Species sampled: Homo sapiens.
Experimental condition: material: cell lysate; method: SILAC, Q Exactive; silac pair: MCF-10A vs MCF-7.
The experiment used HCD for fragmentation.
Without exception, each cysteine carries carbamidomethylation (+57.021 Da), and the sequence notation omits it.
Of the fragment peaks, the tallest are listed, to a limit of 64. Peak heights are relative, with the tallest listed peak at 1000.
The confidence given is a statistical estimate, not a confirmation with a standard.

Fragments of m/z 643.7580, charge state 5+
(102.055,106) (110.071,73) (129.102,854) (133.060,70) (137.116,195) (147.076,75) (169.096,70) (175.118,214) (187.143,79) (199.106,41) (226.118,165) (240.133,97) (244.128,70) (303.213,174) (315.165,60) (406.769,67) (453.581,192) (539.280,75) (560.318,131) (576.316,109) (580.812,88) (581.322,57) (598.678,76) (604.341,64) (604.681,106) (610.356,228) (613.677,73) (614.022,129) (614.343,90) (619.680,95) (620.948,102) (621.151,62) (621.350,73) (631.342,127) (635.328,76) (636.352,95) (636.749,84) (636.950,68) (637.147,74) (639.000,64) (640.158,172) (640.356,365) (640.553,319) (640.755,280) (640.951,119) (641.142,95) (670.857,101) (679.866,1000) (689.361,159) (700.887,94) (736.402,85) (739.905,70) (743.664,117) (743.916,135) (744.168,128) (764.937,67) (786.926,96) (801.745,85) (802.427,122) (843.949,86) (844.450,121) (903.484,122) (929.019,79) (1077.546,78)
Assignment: DKAKLKKTETQEKNTLPTKETIEQEKR, 99%
Modified residues: none
Precursor error: -1.0 ppm
Protein: Thymosin beta-10 (TMSB10, P63313)
Position in protein: 14-40
Protein's organism: Homo sapiens
Neutral mass: 3213.754 Da
Residues the ladder does not order: D1-K2, K4-K6, T8-E12, K19-E20, Q24-E25
Annotation: y11^2+ at 679.866; prec-17^5+ at 640.356; prec-17^5+ isotope at 640.553; prec-17^5+ 2nd isotope at 640.755; y1 at 175.118; y11^3+ at 453.581; y2 at 303.213; prec-18^5+ at 640.158; b2-18 at 226.118; y5 at 689.361; y4 at 560.318; y10^2+ at 631.342; y6 at 802.427; y7 at 903.484; y21^3+ at 844.450; prec-17^5+ 3rd isotope at 640.951; imm E at 102.055; y11-18^2+ at 670.857; y13^2+ at 786.926; b16^3+ at 619.680; b12^2+ at 700.887; y9^2+ at 580.812; y14^2+ at 843.949; y12^2+ at 736.402; y20^3+ at 801.745; b16^2+ at 929.019; b2 at 244.128; b13^2+ at 764.937; b7^2+ at 406.769; b3 at 315.165; int. PT at 199.106